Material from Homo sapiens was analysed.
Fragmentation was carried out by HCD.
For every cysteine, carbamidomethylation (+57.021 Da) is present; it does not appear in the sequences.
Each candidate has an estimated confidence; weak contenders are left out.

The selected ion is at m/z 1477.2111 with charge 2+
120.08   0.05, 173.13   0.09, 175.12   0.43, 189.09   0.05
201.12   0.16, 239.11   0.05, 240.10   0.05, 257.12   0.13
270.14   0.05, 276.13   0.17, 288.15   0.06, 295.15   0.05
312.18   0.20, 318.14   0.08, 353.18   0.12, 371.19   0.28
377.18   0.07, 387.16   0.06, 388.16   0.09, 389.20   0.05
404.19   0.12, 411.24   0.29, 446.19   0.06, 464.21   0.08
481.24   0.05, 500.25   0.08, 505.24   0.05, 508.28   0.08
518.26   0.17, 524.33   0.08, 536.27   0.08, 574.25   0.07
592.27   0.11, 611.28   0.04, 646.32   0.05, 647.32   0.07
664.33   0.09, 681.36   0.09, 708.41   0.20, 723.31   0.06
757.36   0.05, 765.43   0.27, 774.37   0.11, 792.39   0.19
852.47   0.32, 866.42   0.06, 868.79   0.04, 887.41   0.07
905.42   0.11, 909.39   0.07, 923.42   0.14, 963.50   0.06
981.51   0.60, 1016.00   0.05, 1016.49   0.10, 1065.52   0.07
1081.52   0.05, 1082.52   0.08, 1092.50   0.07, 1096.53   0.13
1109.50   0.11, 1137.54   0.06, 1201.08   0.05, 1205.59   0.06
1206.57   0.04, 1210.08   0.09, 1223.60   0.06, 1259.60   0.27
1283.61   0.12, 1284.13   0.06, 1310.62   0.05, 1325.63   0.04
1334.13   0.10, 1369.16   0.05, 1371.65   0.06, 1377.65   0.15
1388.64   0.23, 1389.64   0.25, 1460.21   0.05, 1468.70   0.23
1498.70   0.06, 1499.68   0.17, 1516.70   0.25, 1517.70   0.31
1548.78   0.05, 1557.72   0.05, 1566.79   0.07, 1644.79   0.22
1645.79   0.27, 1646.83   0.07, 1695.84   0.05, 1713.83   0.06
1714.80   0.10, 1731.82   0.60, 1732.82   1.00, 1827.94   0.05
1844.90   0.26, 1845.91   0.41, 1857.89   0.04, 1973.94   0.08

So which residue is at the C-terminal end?
Arginine (R).

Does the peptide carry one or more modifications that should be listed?
Negative.

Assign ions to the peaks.
- y1, 175.12
- y2, 312.18
- y3, 411.24
- y4, 524.33
- y6, 708.41
- y7, 765.43
- y8, 852.47
- y9, 981.51
- y10, 1096.53
- y11, 1259.60
- y12, 1388.64
- y13, 1516.70
- y14, 1644.79
- y15, 1731.82
- y15^2, 866.42
- y16, 1844.90
- y17^2, 1016.00
- y18^2, 1081.52
- b2, 201.12
- b3, 288.15
- b4, 389.20
- b5, 536.27
- b6, 664.33
- b7, 792.39
- b8, 923.42
- b9, 1109.50
- y2-NH3, 295.15
- y9-H2O, 963.50
- y13-NH3, 1499.68
- y15-NH3, 1714.80
- b3-H2O, 270.14
- b4-H2O, 371.19
- b5-H2O, 518.26
- b6-H2O, 646.32
- b7-H2O, 774.37
- b8-H2O, 905.42
- a2, 173.13
- a5, 508.28
- precursor-NH3^2, 1468.70
- internal-ST, 189.09
- internal-QQ, 257.12
- internal-FQ, 276.13
- internal-TFQ, 377.18
- internal-QQM, 388.16
- internal-FQQ, 404.19
- internal-QMW, 446.19
- internal-STFQ, 464.21
- internal-TFQQ, 505.24
- internal-QQMW, 574.25
- imm. F, 120.08
- y12+i, 1389.64
- y13+i, 1517.70
- y14+i, 1645.79
- y15+i, 1732.82
- y16+i, 1845.91

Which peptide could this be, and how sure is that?
SLSTFQQMWISKQEYDESGPSIVHR (99%)

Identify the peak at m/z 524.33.
The annotation at m/z 524.33 is y4, which stands for the last 4 residues (IVHR), charge 1+.